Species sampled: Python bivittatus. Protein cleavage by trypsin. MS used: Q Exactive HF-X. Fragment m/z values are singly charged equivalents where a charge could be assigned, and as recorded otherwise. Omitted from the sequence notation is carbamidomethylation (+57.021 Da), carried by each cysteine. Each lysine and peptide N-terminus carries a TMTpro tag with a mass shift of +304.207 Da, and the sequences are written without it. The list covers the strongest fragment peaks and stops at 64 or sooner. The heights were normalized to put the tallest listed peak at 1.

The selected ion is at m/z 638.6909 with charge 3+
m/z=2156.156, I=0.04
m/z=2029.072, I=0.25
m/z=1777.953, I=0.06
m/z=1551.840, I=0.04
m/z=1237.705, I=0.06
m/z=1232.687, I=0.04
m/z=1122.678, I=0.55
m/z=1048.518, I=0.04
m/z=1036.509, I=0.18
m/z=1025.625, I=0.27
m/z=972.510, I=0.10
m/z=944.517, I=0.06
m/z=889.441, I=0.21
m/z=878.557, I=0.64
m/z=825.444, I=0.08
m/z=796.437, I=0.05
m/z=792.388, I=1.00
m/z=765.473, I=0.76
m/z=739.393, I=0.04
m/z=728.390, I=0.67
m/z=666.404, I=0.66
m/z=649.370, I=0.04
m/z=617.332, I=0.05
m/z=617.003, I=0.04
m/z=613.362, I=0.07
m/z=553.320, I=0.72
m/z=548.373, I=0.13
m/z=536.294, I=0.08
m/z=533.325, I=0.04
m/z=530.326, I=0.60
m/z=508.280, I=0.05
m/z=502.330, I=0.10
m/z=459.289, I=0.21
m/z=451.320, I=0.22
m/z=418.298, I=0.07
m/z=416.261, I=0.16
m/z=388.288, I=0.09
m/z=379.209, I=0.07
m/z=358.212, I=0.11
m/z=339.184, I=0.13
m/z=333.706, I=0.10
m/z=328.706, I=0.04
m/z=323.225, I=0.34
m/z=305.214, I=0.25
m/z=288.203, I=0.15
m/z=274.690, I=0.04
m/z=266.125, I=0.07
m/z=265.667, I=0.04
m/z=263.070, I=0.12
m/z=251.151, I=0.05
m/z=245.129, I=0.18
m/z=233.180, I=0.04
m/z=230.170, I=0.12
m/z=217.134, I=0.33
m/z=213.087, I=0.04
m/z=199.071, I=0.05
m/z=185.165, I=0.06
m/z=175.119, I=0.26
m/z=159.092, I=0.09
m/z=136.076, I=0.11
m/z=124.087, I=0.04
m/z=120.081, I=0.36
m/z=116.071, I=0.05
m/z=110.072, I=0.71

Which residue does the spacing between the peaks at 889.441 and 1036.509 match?
The gap is 147.068, which matches phenylalanine (F), residue mass 147.068.

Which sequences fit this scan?
- PGAM(+15.99)DPFLVLHQLR (confidence 99%)

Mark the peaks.
y1 at 175.119; y2 at 288.203; y3 at 416.261; y4 at 553.320; y5 at 666.404; y5^2 at 333.706; y6 at 765.473; y7 at 878.557; y8 at 1025.625; y9 at 1122.678; y10 at 1237.705; y12^2 at 728.390; b2 at 459.289; b3 at 530.326; b5 at 792.388; b6 at 889.441; b7 at 1036.509; y4-NH3 at 536.294; b4-CH4SO at 613.362; b6-CH4SO at 825.444; b7-CH4SO at 972.510; a3 at 502.330; int. DP at 213.087; int. PF-CO at 217.134; int. PF at 245.129; int. LH at 251.151; int. M(+15.99)D at 263.070; int. HQ at 266.125; int. PFL at 358.212; int. LHQ at 379.209; imm H at 110.072; imm F at 120.081; tag ion at 305.214

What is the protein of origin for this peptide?
Myosin heavy chain, cardiac muscle isoform isoform X3 (LOC103050634, A0A9F2QWV4), residues 771 to 784; number of other genes with the same peptide: 1.